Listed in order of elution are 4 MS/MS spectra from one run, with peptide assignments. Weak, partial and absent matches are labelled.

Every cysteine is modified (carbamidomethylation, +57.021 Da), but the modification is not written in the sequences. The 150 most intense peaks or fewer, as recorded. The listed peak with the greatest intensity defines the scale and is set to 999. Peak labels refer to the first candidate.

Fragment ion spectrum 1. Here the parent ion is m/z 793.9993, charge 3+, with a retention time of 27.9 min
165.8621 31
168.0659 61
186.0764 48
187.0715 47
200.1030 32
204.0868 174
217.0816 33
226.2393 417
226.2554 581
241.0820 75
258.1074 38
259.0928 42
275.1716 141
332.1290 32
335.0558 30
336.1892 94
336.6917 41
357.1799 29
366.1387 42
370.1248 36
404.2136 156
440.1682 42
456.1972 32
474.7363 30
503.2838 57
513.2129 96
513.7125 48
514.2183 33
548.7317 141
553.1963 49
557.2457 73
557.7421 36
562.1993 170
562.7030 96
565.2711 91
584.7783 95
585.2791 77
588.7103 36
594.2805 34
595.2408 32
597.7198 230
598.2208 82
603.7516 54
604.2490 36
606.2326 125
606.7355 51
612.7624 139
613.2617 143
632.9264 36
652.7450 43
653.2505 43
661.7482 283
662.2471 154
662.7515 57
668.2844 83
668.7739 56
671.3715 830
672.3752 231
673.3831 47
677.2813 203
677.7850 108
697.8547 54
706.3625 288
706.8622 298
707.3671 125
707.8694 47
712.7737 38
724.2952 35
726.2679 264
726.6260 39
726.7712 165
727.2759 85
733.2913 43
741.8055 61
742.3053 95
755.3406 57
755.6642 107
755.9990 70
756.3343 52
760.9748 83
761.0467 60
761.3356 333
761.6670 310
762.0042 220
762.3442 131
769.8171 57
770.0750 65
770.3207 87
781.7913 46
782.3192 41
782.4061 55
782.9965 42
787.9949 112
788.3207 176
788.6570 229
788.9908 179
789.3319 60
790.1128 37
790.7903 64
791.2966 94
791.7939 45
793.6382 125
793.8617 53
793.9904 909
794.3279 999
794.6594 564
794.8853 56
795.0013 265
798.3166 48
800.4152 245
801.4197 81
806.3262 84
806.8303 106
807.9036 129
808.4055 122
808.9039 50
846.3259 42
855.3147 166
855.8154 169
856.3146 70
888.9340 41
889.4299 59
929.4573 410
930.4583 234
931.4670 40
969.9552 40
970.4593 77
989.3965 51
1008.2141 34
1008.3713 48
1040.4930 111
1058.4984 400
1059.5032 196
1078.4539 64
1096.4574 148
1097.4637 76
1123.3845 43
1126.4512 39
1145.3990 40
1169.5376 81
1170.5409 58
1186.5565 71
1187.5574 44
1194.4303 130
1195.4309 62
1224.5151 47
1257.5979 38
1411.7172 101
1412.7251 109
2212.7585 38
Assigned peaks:
m/z 187.0715: int. DA
m/z 200.1030: int. AQ
m/z 217.0816: int. SE
m/z 241.0820: int. EE-H2O
m/z 258.1074: int. QE
m/z 259.0928: int. EE
m/z 275.1716: y3
m/z 332.1290: b5²⁺
m/z 336.1892: y7²⁺
m/z 336.6917: y7²⁺ 13C
m/z 404.2136: y4
m/z 440.1682: b7²⁺
m/z 503.2838: y5
m/z 513.2129: b9-H3PO4²⁺
m/z 513.7125: b9-H3PO4²⁺ 13C
m/z 514.2183: b9-H3PO4²⁺ 13C2
m/z 548.7317: b10-H3PO4²⁺
m/z 553.1963: b9-H2O²⁺
m/z 562.1993: b9²⁺
m/z 562.7030: b9²⁺ 13C
m/z 565.2711: b5-H3PO4
m/z 584.7783: y11-H2O²⁺
m/z 585.2791: y11-H2O²⁺ 13C
m/z 588.7103: b10-H2O²⁺
m/z 597.7198: b10²⁺
m/z 598.2208: b10²⁺ 13C
m/z 612.7624: b11-H3PO4²⁺
m/z 613.2617: b11-H3PO4²⁺ 13C
m/z 652.7450: b11-H2O²⁺
m/z 653.2505: b11-H2O²⁺ 13C
m/z 661.7482: b11²⁺
m/z 662.2471: b11²⁺ 13C
m/z 662.7515: b11²⁺ 13C2
m/z 671.3715: y7
m/z 672.3752: y7 13C
m/z 673.3831: y7 13C2
m/z 677.2813: b12-H3PO4²⁺
m/z 677.7850: b12-H3PO4²⁺ 13C
m/z 726.2679: b12²⁺
m/z 726.7712: b12²⁺ 13C
m/z 727.2759: b12²⁺ 13C2
m/z 741.8055: b13-H3PO4²⁺
m/z 742.3053: b13-H3PO4²⁺ 13C
m/z 761.3356: precursor-H3PO4³⁺
m/z 761.6670: precursor-H3PO4³⁺ 13C
m/z 762.0042: precursor-H3PO4³⁺ 13C2
m/z 762.3442: precursor-H3PO4³⁺ 13C3
m/z 781.7913: b13-H2O²⁺
m/z 782.4061: y8-H2O
m/z 787.9949: precursor-H2O³⁺
m/z 790.7903: b13²⁺
m/z 791.2966: b13²⁺ 13C
m/z 791.7939: b13²⁺ 13C2
m/z 800.4152: y8
m/z 801.4197: y8 13C
m/z 806.3262: b14-H3PO4²⁺
m/z 806.8303: b14-H3PO4²⁺ 13C
m/z 855.3147: b14²⁺
m/z 855.8154: b14²⁺ 13C
m/z 856.3146: b14²⁺ 13C2
m/z 929.4573: y9
m/z 930.4583: y9 13C
m/z 931.4670: y9 13C2
m/z 1008.3713: b8
m/z 1040.4930: y10-H2O
m/z 1058.4984: y10
m/z 1059.5032: y10 13C
m/z 1096.4574: b10-H3PO4
m/z 1097.4637: b10-H3PO4 13C
m/z 1123.3845: b9
m/z 1126.4512: y20²⁺
m/z 1169.5376: y11-NH3
m/z 1170.5409: y11-NH3 13C
m/z 1186.5565: y11
m/z 1187.5574: y11 13C
m/z 1194.4303: b10
m/z 1195.4309: b10 13C
m/z 1224.5151: b11-H3PO4
m/z 1257.5979: y12
Peptide matches:
1. KS[+79.9663]TEHSEEDAQEEEPAVEGAK (confidence 0.70)
2. KST[+79.9663]EHSEEDAQEEEPAVEGAK (confidence 0.20)
3. KSTEHS[+79.9663]EEDAQEEEPAVEGAK (confidence 0.05)

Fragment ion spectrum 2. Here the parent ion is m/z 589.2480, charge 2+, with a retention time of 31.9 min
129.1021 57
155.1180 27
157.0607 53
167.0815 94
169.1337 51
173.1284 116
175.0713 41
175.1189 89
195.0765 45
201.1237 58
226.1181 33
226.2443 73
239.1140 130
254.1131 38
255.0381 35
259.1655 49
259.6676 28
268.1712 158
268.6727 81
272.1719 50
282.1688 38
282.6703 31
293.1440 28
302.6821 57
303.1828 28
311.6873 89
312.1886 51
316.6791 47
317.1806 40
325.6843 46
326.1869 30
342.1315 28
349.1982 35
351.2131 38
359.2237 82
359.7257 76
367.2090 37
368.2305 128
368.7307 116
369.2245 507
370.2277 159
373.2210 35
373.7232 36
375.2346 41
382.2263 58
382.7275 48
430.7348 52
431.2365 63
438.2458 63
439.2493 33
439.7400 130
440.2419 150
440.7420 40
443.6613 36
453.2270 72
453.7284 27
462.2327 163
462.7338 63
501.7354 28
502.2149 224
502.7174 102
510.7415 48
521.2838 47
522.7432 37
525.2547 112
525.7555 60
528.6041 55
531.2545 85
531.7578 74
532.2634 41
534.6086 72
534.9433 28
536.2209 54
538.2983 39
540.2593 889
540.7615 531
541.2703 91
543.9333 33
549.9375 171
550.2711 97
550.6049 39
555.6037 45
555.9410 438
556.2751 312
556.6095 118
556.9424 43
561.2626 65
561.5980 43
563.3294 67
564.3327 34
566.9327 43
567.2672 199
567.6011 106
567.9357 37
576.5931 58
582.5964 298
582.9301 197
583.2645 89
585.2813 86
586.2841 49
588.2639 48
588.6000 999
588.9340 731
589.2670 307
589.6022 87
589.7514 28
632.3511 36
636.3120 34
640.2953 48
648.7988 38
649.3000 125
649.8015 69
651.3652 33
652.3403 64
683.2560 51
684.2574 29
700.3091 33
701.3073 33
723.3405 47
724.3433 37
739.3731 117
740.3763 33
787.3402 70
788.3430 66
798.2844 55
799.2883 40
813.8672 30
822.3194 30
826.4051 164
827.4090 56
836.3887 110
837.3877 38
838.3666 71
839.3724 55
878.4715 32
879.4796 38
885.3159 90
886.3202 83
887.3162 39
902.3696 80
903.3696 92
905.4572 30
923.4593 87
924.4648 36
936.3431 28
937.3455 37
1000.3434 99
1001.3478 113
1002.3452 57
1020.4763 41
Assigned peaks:
m/z 157.0607: b2-H3PO4
m/z 175.1189: y1
m/z 254.1131: b3-H3PO4
m/z 255.0381: b2
m/z 375.2346: y3
m/z 453.2270: y8-H2O²⁺
m/z 453.7284: y8-H2O²⁺ 13C
m/z 462.2327: y8²⁺
m/z 462.7338: y8²⁺ 13C
m/z 538.2983: y4
m/z 540.2593: precursor-H3PO4²⁺
m/z 540.7615: precursor-H3PO4²⁺ 13C
m/z 652.3403: y5
m/z 739.3731: y6
m/z 740.3763: y6 13C
m/z 826.4051: y7
m/z 827.4090: y7 13C
m/z 923.4593: y8
m/z 924.4648: y8 13C
Peptide matches:
1. SS[+79.9663]PSSNYSLR (confidence 0.65)
2. S[+79.9663]SPSSNYSLR (confidence 0.30)

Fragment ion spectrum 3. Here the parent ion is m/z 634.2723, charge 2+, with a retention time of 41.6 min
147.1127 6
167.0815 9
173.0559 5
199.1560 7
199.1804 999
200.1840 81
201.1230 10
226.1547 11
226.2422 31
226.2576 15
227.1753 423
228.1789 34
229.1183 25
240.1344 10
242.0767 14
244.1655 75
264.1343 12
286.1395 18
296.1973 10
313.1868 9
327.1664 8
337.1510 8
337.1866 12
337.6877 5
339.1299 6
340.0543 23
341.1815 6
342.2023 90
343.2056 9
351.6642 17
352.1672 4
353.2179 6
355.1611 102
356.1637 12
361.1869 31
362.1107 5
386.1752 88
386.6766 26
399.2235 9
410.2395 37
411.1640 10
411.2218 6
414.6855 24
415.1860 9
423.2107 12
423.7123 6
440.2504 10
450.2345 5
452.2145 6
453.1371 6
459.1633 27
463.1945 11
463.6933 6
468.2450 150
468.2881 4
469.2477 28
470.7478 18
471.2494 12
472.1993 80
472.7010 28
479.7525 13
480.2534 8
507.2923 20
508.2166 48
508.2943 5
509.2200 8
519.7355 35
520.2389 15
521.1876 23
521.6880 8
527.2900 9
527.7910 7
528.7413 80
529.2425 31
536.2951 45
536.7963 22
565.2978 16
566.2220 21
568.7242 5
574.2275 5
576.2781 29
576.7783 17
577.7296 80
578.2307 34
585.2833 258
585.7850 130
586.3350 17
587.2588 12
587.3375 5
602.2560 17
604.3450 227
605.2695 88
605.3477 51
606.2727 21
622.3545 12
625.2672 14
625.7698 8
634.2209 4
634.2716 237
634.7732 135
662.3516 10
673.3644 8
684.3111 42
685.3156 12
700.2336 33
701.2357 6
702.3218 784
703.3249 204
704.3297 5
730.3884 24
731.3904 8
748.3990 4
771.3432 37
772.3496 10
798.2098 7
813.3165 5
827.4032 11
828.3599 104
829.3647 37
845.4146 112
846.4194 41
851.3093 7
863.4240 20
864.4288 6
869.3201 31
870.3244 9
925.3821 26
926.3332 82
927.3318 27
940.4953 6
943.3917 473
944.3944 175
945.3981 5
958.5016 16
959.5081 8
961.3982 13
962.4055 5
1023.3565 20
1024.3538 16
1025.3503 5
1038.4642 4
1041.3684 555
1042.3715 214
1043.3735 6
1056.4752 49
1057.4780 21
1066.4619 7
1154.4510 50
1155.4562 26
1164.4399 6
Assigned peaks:
m/z 147.1127: y1
m/z 173.0559: int. DG
m/z 199.1804: a2
m/z 200.1840: a2 13C
m/z 201.1230: int. ID-CO
m/z 226.1547: y2-H2O
m/z 227.1753: b2
m/z 228.1789: b2 13C
m/z 229.1183: int. ID
m/z 244.1655: y2
m/z 286.1395: int. IDG
m/z 313.1868: y3-H3PO4
m/z 340.0543: int. DGS[+79.9663]
m/z 342.2023: b3
m/z 343.2056: b3 13C
m/z 351.6642: y6²⁺
m/z 352.1672: y6²⁺ 13C
m/z 362.1107: int. S[+79.9663]PP
m/z 386.1752: y7-H3PO4²⁺
m/z 386.6766: y7-H3PO4²⁺ 13C
m/z 399.2235: b4
m/z 410.2395: y4-H3PO4
m/z 411.1640: y3
m/z 414.6855: y8-H3PO4²⁺
m/z 415.1860: y8-H3PO4²⁺ 13C
m/z 453.1371: int. IDGS[+79.9663]
m/z 459.1633: int. S[+79.9663]PPP
m/z 468.2450: b5-H3PO4
m/z 469.2477: b5-H3PO4 13C
m/z 472.1993: y9-H3PO4²⁺
m/z 472.7010: y9-H3PO4²⁺ 13C
m/z 507.2923: y5-H3PO4
m/z 508.2166: y4
m/z 508.2943: y5-H3PO4 13C
m/z 509.2200: y4 13C
m/z 521.1876: y9²⁺
m/z 521.6880: y9²⁺ 13C
m/z 528.7413: y10-H3PO4²⁺
m/z 529.2425: y10-H3PO4²⁺ 13C
m/z 565.2978: b6-H3PO4
m/z 566.2220: b5
m/z 568.7242: y10-H2O²⁺
m/z 577.7296: y10²⁺
m/z 578.2307: y10²⁺ 13C
m/z 585.2833: precursor-H3PO4²⁺
m/z 585.7850: precursor-H3PO4²⁺ 13C
m/z 587.2588: y5-H2O
m/z 604.3450: y6-H3PO4
m/z 605.2695: y5
m/z 605.3477: y6-H3PO4 13C
m/z 606.2727: y5 13C
m/z 625.2672: precursor-H2O²⁺
m/z 625.7698: precursor-H2O²⁺ 13C
m/z 634.2716: precursor²⁺
m/z 634.7732: precursor²⁺ 13C
m/z 662.3516: b7-H3PO4
m/z 684.3111: y6-H2O
m/z 685.3156: y6-H2O 13C
m/z 702.3218: y6
m/z 703.3249: y6 13C
m/z 704.3297: y6 13C2
m/z 771.3432: y7-H3PO4
m/z 772.3496: y7-H3PO4 13C
m/z 828.3599: y8-H3PO4
m/z 829.3647: y8-H3PO4 13C
m/z 851.3093: y7-H2O
m/z 869.3201: y7
m/z 870.3244: y7 13C
m/z 926.3332: y8
m/z 927.3318: y8 13C
m/z 943.3917: y9-H3PO4
m/z 944.3944: y9-H3PO4 13C
m/z 945.3981: y9-H3PO4 13C2
m/z 1023.3565: y9-H2O
m/z 1024.3538: y9-H2O 13C
m/z 1025.3503: y9-H2O 13C2
m/z 1041.3684: y9
m/z 1042.3715: y9 13C
m/z 1043.3735: y9 13C2
m/z 1056.4752: y10-H3PO4
m/z 1057.4780: y10-H3PO4 13C
m/z 1154.4510: y10
m/z 1155.4562: y10 13C
Peptide matches:
1. IIDGS[+79.9663]PPPS[+79.9663]PK (confidence 0.99)
Molecular formula: C50H84N12O22P2 | Monoisotopic mass: 1266.5298 Da | Bond coverage: 10 of 10 | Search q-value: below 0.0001

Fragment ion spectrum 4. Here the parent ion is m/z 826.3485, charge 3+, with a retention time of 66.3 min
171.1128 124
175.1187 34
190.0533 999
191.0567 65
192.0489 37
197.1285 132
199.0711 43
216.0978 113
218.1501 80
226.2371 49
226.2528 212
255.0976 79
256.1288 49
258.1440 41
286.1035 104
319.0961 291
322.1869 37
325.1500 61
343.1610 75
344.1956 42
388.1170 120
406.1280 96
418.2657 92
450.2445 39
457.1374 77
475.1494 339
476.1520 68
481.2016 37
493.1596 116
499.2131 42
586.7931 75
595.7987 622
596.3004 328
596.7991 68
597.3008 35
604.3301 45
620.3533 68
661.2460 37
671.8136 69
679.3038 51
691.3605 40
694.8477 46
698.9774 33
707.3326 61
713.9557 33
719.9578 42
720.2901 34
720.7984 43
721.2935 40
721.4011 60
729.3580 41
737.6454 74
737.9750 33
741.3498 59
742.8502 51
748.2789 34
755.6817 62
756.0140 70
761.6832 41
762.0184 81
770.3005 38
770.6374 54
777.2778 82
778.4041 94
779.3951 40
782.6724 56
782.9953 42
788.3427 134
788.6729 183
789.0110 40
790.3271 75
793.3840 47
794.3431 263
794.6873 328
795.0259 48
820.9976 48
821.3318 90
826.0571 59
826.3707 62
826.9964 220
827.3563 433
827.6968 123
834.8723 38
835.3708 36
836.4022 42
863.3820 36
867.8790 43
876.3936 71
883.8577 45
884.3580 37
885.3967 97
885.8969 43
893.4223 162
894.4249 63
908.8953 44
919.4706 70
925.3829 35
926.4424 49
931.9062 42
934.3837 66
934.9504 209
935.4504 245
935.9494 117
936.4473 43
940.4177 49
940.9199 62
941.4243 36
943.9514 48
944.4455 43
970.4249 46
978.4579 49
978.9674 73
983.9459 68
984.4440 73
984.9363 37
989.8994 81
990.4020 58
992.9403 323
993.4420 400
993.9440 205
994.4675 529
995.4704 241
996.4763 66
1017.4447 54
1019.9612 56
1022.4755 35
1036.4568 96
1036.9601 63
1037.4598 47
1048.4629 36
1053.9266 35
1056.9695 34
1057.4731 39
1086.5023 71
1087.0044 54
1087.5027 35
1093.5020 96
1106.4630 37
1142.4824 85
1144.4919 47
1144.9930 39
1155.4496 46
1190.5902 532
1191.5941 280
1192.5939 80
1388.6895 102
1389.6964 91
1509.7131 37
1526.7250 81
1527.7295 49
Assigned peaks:
m/z 190.0533: b1
m/z 191.0567: b1 13C
m/z 197.1285: int. PV
m/z 218.1501: y2
m/z 255.0976: b2-CH4SO
m/z 256.1288: int. SPA
m/z 258.1440: y5-H2O²⁺
m/z 319.0961: b2
m/z 343.1610: int. SSPA
m/z 388.1170: b3-H2O
m/z 406.1280: b3
m/z 418.2657: y4
m/z 475.1494: b4-H2O
m/z 476.1520: b4-H2O 13C
m/z 493.1596: b4
m/z 586.7931: y12-H2O²⁺
m/z 595.7987: y12²⁺
m/z 596.3004: y12²⁺ 13C
m/z 596.7991: y12²⁺ 13C2
m/z 597.3008: y12²⁺ 13C3
m/z 604.3301: y6
m/z 661.2460: b6
m/z 691.3605: y7
m/z 694.8477: y14²⁺
m/z 720.2901: a7
m/z 729.3580: y15-H3PO4²⁺
m/z 748.2789: b7
m/z 876.3936: y9-NH3
m/z 893.4223: y9
m/z 894.4249: y9 13C
m/z 908.8953: y18²⁺
m/z 943.9514: y20-H3PO4²⁺
m/z 944.4455: y20-H3PO4²⁺ 13C
m/z 992.9403: y20²⁺
m/z 993.4420: y20²⁺ 13C
m/z 993.9440: y20²⁺ 13C2
m/z 994.4675: y10
m/z 995.4704: y10 13C
m/z 996.4763: y10 13C2
m/z 1036.4568: y21²⁺
m/z 1036.9601: y21²⁺ 13C
m/z 1037.4598: y21²⁺ 13C2
m/z 1144.4919: y23²⁺
m/z 1144.9930: y23²⁺ 13C
m/z 1190.5902: y12
m/z 1191.5941: y12 13C
m/z 1192.5939: y12 13C2
m/z 1388.6895: y14
m/z 1389.6964: y14 13C
Peptide matches:
1. [+42.0106]-M[+15.9949]ESSPASSSS[+79.9663]PTPVTDSSADSLAK (confidence 0.85)
2. [+42.0106]-M[+15.9949]ESSPASS[+79.9663]SSPTPVTDSSADSLAK (confidence 0.05)
Molecular formula: C96H158N25O47PS | Monoisotopic mass: 2476.0200 Da | Bond coverage: 14 of 23

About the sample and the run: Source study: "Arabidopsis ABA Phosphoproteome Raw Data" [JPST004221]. This sample is of Arabidopsis thaliana origin. Conditions of this sample: strain: Col-0; genotype: wild type; material: root; treatment: abscisic acid (ABA); dose: 50 µM; time: 0 min; extract: phosphopeptide enrichment (HAMMOC). Proteins were cut into peptides with trypsin. Peptides were fragmented with HCD and the spectra were recorded on Q Exactive.